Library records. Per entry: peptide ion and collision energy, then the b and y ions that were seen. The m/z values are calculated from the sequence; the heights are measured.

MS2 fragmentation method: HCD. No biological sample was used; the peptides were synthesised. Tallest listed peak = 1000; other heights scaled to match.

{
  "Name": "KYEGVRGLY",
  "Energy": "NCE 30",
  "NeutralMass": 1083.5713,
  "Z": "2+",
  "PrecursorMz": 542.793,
  "mz": [182.0812,292.1656,295.1652,367.2032,395.7140,421.2082,452.2560,478.7455,508.2878,577.2980,607.3562,664.3777,733.3992,790.4206,793.4203,903.5047,956.4836],
  "rel_int": [66,98,8,15,7,53,111,13,30,11,24,343,10,5,818,26,1000],
  "ann": ["y1","b2","y2","b6^2+","b7^2+","b3","b8^2+","y8^2+","y4","b5","y5","y6","b6","b7","y7","b8","y8"]
}

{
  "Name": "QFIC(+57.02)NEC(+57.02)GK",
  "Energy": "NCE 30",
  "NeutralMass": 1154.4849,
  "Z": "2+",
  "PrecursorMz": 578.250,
  "mz": [147.1128,204.1343,276.1343,364.1649,384.1442,389.2183,440.6862,493.2075,607.2504,767.2811,792.3345,880.3652,1009.3866,1027.4336],
  "rel_int": [88,157,131,308,144,61,87,126,392,1000,13,598,37,92],
  "ann": ["y1","y2","b2","y3","y6^2+","b3","y7^2+","y4","y5","y6","b6","y7","b8","y8"]
}

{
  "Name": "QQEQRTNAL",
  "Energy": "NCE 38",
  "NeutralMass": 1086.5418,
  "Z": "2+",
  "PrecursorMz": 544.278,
  "mz": [132.1019,478.7309,702.3893,831.4319,959.4905],
  "rel_int": [487,462,488,1000,436],
  "ann": ["y1","b8^2+","y6","y7","y8"]
}

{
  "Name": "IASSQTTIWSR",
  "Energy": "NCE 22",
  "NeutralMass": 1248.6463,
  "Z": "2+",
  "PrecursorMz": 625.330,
  "mz": [175.1190,185.1284,262.1510,272.1605,359.1925,382.2085,446.2378,448.2303,487.2511,489.7538,533.2698,561.3143,568.7884,588.2988,662.3621,689.3464,763.4097,802.4305,891.4683,978.5003,988.5098,1065.5323,1075.5419,1136.5695],
  "rel_int": [70,826,278,233,69,8,105,635,203,54,600,251,224,94,401,65,734,107,304,305,65,1000,16,216],
  "ann": ["y1","b2","y2","b3","b4","y6^2+","y7^2+","y3","b5","y8^2+","y9^2+","y4","y10^2+","b6","y5","b7","y6","b8","y7","y8","b9","y9","b10","y10"]
}

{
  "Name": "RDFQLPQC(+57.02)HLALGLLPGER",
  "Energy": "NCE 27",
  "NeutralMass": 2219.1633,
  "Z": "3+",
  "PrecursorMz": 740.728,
  "mz": [175.1190,272.1353,419.2037,427.7584,443.2325,458.2358,523.2478,547.2623,571.3198,588.3484,591.7773,648.3193,660.3464,668.3637,683.8379,732.3930,740.3799,757.3992,768.8906,780.9194,825.4327,837.4614,854.5094,881.9747,885.4577,925.5466,975.0249,1023.5331,1032.5385,1038.6306,1045.4884,1175.6896,1182.5472,1335.7202,1463.7787,1560.8315],
  "rel_int": [105,38,12,11,16,327,57,68,172,114,867,835,449,51,1000,99,715,17,259,188,252,36,563,188,158,995,29,19,19,328,243,73,82,29,15,16],
  "ann": ["y1","b2","b3","y8^2+","b7^2+","y4","b8^2+","b4","y5","y11^2+","b9^2+","b10^2+","b5","y12^2+","b11^2+","y13^2+","b12^2+","b6","b13^2+","y14^2+","b14^2+","y15^2+","y8","b15^2+","b7","y9","y17^2+","b18^2+","y18^2+","y10","b8","y11","b9","y12","y13","y14"]
}

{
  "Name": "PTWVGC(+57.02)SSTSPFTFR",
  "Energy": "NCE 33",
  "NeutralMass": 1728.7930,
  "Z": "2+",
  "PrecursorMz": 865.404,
  "mz": [175.1190,199.1077,322.1874,385.1870,423.2350,484.2554,541.2769,570.3035,595.2690,667.3562,673.3139,701.3076,754.3882,766.3536,788.3396,855.4359,942.4680,1029.5000,1189.5306,1246.5521,1345.6205,1531.6998,1632.7476],
  "rel_int": [78,177,34,330,36,64,15,12,5,182,14,6,112,18,4,113,162,260,199,1000,354,70,24],
  "ann": ["y1","b2","y2","b3","y3","b4","b5","y4","y10^2+","y5","y12^2+","b6","y6","y13^2+","b7","y7","y8","y9","y10","y11","y12","y13","y14"]
}

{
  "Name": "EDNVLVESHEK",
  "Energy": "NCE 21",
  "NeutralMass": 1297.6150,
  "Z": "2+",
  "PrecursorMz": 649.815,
  "mz": [147.1128,245.0768,359.1198,458.1881,500.2463,527.7800,571.2722,629.2889,670.3406,728.3574,841.4414,940.5098,1054.5527],
  "rel_int": [265,61,321,407,213,239,245,521,88,710,1000,92,78],
  "ann": ["y1","b2","b3","b4","y4","y9^2+","b5","y5","b6","y6","y7","y8","y9"]
}

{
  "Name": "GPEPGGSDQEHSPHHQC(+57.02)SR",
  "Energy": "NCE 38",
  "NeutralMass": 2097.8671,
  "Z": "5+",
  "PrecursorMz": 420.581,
  "mz": [155.0815,175.1190,262.1510,284.1241,344.1532,381.1768,382.5054,412.6826,422.1816,438.1983,461.2090,495.2198,504.7250,506.5481,550.2402,573.2545,638.2654,687.2991,759.3185,824.3580,921.4108,1008.4428],
  "rel_int": [816,163,109,777,855,119,32,578,433,139,284,113,243,64,1000,154,58,835,37,178,552,101],
  "ann": ["b2","y1","y2","b3","y5^2+","b4","y9^3+","y6^2+","y3","b5","y7^2+","b6","y8^2+","y12^3+","y4","y9^2+","b13^2+","y5","y12^2+","y6","y7","y8"]
}

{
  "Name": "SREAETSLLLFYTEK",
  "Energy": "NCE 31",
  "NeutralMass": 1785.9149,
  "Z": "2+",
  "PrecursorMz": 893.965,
  "mz": [147.1128,244.1404,276.1554,373.1830,377.2031,381.1748,437.7169,444.2201,494.2589,540.2664,550.8010,573.2627,624.3351,674.3104,687.3348,705.8668,756.3907,761.3424,800.4189,820.9119,874.4265,913.5029,987.5106,1026.5870,1100.5946,1113.6190,1214.6667,1247.6631,1343.7094,1410.7263,1414.7465,1511.7740,1543.7891,1640.8167],
  "rel_int": [491,88,390,35,888,23,173,30,496,678,371,197,159,56,575,50,61,124,321,27,565,125,951,31,1000,167,96,796,25,331,49,136,27,178],
  "ann": ["y1","b2","y2","b3","y3","b7^2+","b8^2+","b4","b9^2+","y4","b10^2+","b5","b11^2+","b6","y5","b12^2+","b13^2+","b7","y6","b14^2+","b8","y7","b9","y8","b10","y9","y10","b11","y11","b12","y12","b13","y13","b14"]
}

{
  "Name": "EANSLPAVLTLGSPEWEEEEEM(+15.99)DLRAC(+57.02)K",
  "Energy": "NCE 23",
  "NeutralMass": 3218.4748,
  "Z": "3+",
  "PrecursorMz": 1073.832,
  "mz": [201.0870,315.1299,402.1619,515.2460,534.2817,647.3657,782.4043,909.4281,983.9115,996.5360,1038.4707,1055.9382,1112.4802,1163.0042,1219.5461,1269.0803,1304.5989,1353.1252,1409.6674],
  "rel_int": [38,121,211,349,35,88,39,25,74,27,48,264,42,207,201,40,29,1000,35],
  "ann": ["b2","b3","b4","b5","y4","y5","b8","y7","y15^2+","b10","y8","y17^2+","y18^2+","y19^2+","y20^2+","y21^2+","y22^2+","y23^2+","y24^2+"]
}